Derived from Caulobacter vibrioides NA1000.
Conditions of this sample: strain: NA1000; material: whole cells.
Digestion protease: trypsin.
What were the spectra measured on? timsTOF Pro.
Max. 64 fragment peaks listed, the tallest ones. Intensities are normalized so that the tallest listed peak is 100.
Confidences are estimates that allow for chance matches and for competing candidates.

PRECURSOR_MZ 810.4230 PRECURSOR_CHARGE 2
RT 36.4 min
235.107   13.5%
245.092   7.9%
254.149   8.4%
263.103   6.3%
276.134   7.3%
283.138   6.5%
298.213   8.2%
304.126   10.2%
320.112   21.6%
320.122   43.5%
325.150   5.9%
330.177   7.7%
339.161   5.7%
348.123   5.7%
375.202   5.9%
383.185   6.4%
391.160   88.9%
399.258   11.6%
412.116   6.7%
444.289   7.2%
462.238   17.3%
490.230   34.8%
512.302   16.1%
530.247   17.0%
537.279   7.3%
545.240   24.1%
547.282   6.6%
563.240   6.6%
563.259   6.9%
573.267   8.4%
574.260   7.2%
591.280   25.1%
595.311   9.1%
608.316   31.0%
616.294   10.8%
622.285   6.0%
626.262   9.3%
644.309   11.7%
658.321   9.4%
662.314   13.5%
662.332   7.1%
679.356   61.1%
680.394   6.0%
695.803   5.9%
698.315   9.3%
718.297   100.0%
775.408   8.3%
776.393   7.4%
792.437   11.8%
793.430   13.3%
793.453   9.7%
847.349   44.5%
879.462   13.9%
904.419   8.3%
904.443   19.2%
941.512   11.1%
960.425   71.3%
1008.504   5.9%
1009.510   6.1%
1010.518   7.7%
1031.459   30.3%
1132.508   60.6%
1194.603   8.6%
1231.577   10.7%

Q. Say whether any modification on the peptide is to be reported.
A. No, there is none to report.

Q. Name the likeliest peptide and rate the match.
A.
* LLAENAESIAAFQSR - 0.99

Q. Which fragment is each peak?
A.
537.279: y4
608.316: y5
679.356: y6
792.437: y7
879.462: y8
1008.504: y9
298.213: b3
591.280: y5-NH3
662.332: y6-NH3
775.408: y7-NH3
595.311: b6-NH3
1009.510: y9 M+1
1010.518: y9 M+2